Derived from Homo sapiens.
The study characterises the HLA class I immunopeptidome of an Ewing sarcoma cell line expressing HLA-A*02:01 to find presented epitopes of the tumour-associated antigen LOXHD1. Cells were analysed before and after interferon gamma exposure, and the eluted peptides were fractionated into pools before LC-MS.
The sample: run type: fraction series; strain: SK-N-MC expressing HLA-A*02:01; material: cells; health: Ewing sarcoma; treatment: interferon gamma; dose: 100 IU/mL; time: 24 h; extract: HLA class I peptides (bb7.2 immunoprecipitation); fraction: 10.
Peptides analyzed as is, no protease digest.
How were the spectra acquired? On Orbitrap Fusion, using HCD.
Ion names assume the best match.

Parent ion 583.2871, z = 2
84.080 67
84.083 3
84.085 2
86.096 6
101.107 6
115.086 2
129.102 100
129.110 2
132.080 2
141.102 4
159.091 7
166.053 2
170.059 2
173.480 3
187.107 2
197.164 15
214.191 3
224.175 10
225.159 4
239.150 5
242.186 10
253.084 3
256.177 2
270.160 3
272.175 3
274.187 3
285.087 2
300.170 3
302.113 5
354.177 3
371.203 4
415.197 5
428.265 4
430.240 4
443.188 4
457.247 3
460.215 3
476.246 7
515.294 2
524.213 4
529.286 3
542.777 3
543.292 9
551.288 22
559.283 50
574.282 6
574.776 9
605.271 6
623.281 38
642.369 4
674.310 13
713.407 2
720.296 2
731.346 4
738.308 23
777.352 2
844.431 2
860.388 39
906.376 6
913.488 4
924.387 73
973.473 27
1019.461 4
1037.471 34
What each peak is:
166.053 y1+ +M[Oxidation]
253.084 y2+ +S
524.213 y4+ +RD
623.281 y5+ +V
738.308 y6+ +D
924.387 y7+ +W
1037.471 y8+ +L
242.186 b2+ +KL
428.265 b3+ +W
543.292 b4+ +D
913.488 b7+ +VRD
457.247 b7++
460.215 y4-CH4SO+
559.283 y5-CH4SO+
605.271 y5-H2O+
674.310 y6-CH4SO+
720.296 y6-H2O+
860.388 y7-CH4SO+
906.376 y7-H2O+
973.473 y8-CH4SO+
1019.461 y8-H2O+
224.175 b2-H2O+
225.159 b2-NH3+
101.107 a1+
214.191 a2+
515.294 a4+
551.288 parent-CH4SO++
574.282 parent-H2O++
574.776 parent-NH3++
371.203 DVR internal
415.197 LWD internal
84.080 imm. K-NH3
86.096 imm. L/I
159.091 imm. W
Call: KLWDVRDSM[Oxidation]
Chance of being right: 99%
Modifications: oxidation on M9
Molecular formula: C50H80N14O16S
Theoretical neutral mass: 1164.5597 Da
Intensity explained: 71%
Bond coverage: 7 of 8
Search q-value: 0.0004
From protein: Guanine nucleotide-binding protein G(I)/G(S)/G(T) subunit beta-2 (GNB2, P62879)
Protein positions: 209-217
Species: Homo sapiens
Precursor neutral mass: 1164.560 Da
Residues the ladder does not order: R6-D7